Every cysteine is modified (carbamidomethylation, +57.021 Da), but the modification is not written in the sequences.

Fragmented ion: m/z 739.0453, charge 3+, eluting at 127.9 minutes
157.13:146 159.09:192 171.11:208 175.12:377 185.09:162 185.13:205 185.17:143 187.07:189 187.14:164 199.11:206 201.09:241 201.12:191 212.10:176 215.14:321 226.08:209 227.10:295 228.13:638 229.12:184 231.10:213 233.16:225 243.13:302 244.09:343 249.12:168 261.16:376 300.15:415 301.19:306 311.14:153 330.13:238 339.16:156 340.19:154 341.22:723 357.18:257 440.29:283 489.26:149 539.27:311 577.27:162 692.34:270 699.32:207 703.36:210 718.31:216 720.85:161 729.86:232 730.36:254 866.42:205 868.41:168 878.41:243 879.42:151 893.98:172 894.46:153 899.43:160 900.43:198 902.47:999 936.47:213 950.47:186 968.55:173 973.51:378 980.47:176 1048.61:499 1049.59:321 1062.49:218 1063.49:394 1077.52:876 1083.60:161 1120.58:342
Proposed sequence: VQLVPEITEEPNYDEVVNK, probability 0.90
Modified residues: none
Molecular formula: C98H155N23O35
Error: +3.8 ppm
Share of listed intensity explained: 27%
Backbone bonds with an ion: 8 of 18
Protein: Thiol peroxidase (tpx, O66780)
Protein positions: 146-164
Species: Aquifex aeolicus
Precursor neutral mass: 2214.114 Da
Cleavage: one end was not made by the enzyme
Order not fixed by the main ion series: V1-Q2, P5-E10, D14-V17, N18-K19
Marked peaks:
157.13 146 ?
159.09 192 ?
171.11 208 ?
175.12 377 ?
185.09 162 ?
185.13 205 ?
185.17 143 ?
187.07 189 ?
187.14 164 ?
199.11 206 ?
201.09 241 ?
201.12 191 ?
212.10 176 ?
215.14 321 ?
226.08 209 ?
227.10 295 ?
228.13 638 b2+
229.12 184 ?
231.10 213 ?
233.16 225 ?
243.13 302 ?
244.09 343 ?
249.12 168 ?
261.16 376 y2+
300.15 415 ?
301.19 306 ?
311.14 153 ?
330.13 238 ?
339.16 156 ?
340.19 154 int(PEI)
341.22 723 b3+
357.18 257 ?
440.29 283 b4+
489.26 149 ?
539.27 311 y9++
577.27 162 ?
692.34 270 ?
699.32 207 int(PEITEE)
703.36 210 y6+
718.31 216 ?
720.85 161 ?
729.86 232 ?
730.36 254 ?
866.42 205 y7+
868.41 168 ?
878.41 243 ?
879.42 151 y15-H2O++
893.98 172 ?
894.46 153 ?
899.43 160 ?
900.43 198 ?
902.47 999 ?
936.47 213 ?
950.47 186 ?
968.55 173 ?
973.51 378 ?
980.47 176 y8+
1048.61 499 ?
1049.59 321 ?
1062.49 218 ?
1063.49 394 ?
1077.52 876 y9+
1083.60 161 ?
1120.58 342 b10-H2O+

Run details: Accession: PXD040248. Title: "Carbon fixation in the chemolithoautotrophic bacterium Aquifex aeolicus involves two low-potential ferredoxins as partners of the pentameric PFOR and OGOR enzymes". Organism(s): Aquifex aeolicus. Conditions of this sample: strain: VF5; material: cells; medium: SME mineral medium with thiosulfate under H2/CO2; time: late exponential phase; extract: total protein extract (5% SDS), S-Trap digestion. For digestion, trypsin was used. The instrument was Q Exactive, and the fragmentation method was HCD.